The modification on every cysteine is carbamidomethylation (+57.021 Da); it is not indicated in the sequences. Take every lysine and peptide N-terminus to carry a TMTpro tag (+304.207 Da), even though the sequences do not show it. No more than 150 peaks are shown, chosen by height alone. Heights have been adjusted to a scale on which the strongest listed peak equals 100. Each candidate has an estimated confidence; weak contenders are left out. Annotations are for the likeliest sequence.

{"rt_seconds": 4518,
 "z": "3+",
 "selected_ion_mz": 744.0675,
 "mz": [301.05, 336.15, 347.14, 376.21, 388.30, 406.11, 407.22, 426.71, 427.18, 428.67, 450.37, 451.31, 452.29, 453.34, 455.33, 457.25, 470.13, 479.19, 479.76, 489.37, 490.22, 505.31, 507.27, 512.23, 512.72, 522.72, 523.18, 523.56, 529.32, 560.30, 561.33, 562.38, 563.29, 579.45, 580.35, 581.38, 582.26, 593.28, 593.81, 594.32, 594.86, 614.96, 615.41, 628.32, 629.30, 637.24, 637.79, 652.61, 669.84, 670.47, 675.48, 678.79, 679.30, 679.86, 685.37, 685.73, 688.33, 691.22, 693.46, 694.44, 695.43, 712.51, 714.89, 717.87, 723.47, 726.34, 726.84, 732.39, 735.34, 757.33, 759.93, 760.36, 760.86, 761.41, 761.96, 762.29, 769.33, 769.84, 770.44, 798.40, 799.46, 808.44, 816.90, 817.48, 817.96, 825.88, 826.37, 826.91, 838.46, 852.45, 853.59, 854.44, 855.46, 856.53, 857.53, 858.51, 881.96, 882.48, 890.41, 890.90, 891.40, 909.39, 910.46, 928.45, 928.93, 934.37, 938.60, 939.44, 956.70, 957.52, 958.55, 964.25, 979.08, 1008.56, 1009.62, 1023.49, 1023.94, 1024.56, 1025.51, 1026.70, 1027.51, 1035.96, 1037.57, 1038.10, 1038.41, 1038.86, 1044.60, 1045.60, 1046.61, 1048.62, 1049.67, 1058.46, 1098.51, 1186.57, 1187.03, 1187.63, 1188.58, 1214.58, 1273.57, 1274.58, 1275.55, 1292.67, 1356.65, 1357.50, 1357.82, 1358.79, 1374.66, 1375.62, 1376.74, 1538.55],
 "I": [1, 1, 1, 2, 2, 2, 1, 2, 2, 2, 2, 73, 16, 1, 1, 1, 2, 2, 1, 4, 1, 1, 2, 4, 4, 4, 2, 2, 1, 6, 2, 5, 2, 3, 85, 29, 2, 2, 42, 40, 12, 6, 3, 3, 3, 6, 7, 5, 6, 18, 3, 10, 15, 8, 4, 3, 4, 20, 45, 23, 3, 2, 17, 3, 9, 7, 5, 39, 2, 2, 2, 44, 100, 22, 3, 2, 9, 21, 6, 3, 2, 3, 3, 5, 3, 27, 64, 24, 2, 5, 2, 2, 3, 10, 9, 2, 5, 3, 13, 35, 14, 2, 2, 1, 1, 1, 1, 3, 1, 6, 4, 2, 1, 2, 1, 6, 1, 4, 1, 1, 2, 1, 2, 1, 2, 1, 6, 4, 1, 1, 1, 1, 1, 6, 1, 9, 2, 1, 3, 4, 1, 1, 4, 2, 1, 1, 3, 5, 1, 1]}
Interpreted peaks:
- y1, 451.31
- y2, 580.35
- y3, 693.46
- y4, 856.53
- y5, 957.52
- y6, 1044.60
- b2, 489.37
- b3, 560.30
- b4, 723.47
- b5, 852.45
- b7, 1023.49
- b7²⁺, 512.23
- b8, 1186.57
- b8²⁺, 593.81
- b9, 1273.57
- b10, 1374.66
- b11²⁺, 769.84
- b12²⁺, 826.37
- b13²⁺, 890.90
- y2-H2O, 562.38
- y3-H2O, 675.48
- y4-H2O, 838.46
- b6-H2O, 891.40
- b10-H2O, 1356.65
- b10-H2O²⁺, 678.79
- b11-H2O²⁺, 760.36
- y1+i, 452.29
- b2+i, 490.22
- b3+i, 561.33
- y2-H2O+i, 563.29
- y2+i, 581.38
- y3+i, 694.44
- b5+i, 853.59
- y5+i, 958.55
- y6+i, 1045.60
- b10-H2O+i, 1357.50
Suggested sequence: AIAYEGNYSTYLEK [near certain, 99%]
Explained intensity: 50% | Bond coverage: 11 of 13 | Species: Streptomyces formicae | Measured neutral mass: 2229.181 Da | Order taken from the database: A1-I2, G6-N7

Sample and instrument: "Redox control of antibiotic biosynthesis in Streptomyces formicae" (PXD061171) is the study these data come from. Organism of origin: Streptomyces formicae. Conditions of this sample: material: whole-cell biomass; medium: SFM agar; time: 5 days growth. The digesting enzyme was trypsin. Instrument: Orbitrap Eclipse (fragmentation by CID). Fragment m/z values are accurate only to about 0.5.